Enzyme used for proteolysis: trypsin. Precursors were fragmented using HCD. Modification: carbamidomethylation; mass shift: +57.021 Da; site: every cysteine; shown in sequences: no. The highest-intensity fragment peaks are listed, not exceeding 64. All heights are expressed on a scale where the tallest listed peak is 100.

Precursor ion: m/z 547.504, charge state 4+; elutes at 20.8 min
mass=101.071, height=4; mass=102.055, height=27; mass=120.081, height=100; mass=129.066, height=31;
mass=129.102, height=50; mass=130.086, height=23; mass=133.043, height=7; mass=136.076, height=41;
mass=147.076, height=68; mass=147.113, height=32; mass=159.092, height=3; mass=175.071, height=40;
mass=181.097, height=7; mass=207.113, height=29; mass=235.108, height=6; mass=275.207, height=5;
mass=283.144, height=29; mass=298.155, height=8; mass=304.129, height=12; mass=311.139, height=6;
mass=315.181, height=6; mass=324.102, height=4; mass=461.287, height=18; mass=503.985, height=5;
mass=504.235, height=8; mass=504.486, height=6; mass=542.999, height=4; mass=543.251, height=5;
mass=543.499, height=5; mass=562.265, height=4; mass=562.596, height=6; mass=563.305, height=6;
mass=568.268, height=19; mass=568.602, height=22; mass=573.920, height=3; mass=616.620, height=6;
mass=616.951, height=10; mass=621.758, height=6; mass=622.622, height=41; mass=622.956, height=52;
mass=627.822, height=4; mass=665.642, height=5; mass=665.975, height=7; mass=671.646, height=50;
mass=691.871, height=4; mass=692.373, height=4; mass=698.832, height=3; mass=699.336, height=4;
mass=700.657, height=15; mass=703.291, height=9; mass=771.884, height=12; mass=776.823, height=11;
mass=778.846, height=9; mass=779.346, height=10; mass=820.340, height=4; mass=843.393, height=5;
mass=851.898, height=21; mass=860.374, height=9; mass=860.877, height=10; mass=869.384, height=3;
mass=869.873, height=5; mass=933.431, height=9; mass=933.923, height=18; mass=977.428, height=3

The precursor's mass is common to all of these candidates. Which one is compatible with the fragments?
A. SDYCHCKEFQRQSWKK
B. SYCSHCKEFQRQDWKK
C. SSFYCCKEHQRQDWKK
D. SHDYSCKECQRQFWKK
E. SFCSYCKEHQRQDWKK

SSFYCCKEHQRQDWKK, listed as C.

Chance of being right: 99%
Assigned peaks: 120.081: imm. F | 147.076: a2 | 622.956: y13^3 isotope | 129.102: y1-H2O | 671.646: y14^3 | 136.076: imm. Y | 622.622: y13^3 | 175.071: b2 | 147.113: y1 | 207.113: int SF-CO | 283.144: int FY-CO | 102.055: imm. E | 130.086: y1-NH3 | 568.602: y12^3 isotope | 851.898: y12^2 | 568.268: y12^3 | 461.287: y3 | 700.657: y15^3 | 304.129: b3-H2O | 771.884: y11^2 | 933.431: y13^2 | 504.235: y14^4 isotope | 133.043: imm. C(cam) | 235.108: int SF | 315.181: int WK | 504.486: y14^4 2nd isotope | 563.305: y8^2 | 311.139: int FY | 543.499: precursor-H2O^4 2nd isotope | 843.393: y12-NH3^2 | 543.251: precursor-H2O^4 isotope | 275.207: y2 | 503.985: y14^4 | 627.822: y9^2 | 101.071: imm. Q | 324.102: int YC | 542.999: precursor-H2O^4 | 692.373: y10^2 isotope | 691.871: y10^2 | 159.092: imm. W